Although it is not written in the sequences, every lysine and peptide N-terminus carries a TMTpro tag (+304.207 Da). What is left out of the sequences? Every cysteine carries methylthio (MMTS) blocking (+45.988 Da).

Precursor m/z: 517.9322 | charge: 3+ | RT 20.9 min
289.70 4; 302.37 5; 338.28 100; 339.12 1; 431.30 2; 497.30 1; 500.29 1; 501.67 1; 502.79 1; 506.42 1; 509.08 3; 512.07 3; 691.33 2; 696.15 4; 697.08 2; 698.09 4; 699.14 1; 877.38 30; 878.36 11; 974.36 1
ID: RVN[+0.9840]GEGGSGGNSR [60%]
Peak identities:
338.28: b3^2
877.38: y10
878.36: y10 iso1
512.07: prec-18^3
431.30: b5^2
691.33: y8

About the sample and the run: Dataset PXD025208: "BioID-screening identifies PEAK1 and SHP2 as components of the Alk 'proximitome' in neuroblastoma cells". Sample species: Homo sapiens. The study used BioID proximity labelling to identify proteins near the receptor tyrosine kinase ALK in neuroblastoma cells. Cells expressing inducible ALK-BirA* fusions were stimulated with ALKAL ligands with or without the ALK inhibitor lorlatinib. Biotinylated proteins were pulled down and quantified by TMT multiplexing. Conditions of this sample: strain: neuroblastoma cell line expressing inducible ALK-BirA*; material: cells; extract: streptavidin pull-down of biotinylated proteins. Digestion protease: trypsin. Spectra were recorded on Orbitrap Fusion Lumos using CID fragmentation. Fragments were measured at unit resolution, so match them within 0.5 m/z.